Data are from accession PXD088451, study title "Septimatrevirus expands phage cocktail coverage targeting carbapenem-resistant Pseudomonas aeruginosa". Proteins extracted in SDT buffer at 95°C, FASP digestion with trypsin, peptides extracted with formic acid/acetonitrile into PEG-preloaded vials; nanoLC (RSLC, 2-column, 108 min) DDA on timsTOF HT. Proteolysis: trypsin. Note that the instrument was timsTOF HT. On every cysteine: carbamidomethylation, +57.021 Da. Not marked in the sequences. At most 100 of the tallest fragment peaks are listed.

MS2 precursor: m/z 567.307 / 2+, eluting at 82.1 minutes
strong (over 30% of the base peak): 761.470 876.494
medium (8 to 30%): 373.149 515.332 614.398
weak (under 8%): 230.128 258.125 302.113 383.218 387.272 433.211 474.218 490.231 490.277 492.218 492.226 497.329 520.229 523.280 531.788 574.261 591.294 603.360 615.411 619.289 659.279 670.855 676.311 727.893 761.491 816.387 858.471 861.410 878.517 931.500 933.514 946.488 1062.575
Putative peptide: AWDFVQLVR, probability 99%
Matched intensity: 82%; Cleavages seen: 6 of 8; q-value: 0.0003; Stretches of unproven order: L7-R9
Identified fragments: 387.272 = y3, 515.332 = y4, 614.398 = y5, 761.470 = y6, 876.494 = y7, 1062.575 = y8, 531.788 = y8^2, 258.125 = b2, 373.149 = b3, 619.289 = b5, 523.280 = y8-NH3^2, 230.128 = a2, 591.294 = a5, 302.113 = internal-WD, 490.231 = internal-DFVQ